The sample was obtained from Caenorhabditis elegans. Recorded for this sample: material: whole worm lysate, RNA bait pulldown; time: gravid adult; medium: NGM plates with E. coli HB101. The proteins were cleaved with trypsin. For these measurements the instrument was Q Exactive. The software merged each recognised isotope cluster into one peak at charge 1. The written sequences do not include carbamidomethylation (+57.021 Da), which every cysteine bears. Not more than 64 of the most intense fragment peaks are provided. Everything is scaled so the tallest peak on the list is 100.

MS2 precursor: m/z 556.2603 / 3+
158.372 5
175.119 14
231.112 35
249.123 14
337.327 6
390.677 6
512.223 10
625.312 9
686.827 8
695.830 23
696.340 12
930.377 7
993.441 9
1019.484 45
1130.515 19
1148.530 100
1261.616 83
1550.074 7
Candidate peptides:
1) EFELEQENTESRR | 90%
Mods: none; Chemical formula: C68H107N21O28; Explained intensity: 74%; Cleavages seen: 5 of 12; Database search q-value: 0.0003; Order not shown by the fragments: E1-F2, Q6-R12
Labelled peaks:
175.119,y(1)
1019.484,y(8)
1148.530,y(9)
1261.616,y(10)
695.830,y(11)^2+
1130.515,y(9)-18
686.827,y(11)-18^2+
249.123,a(2)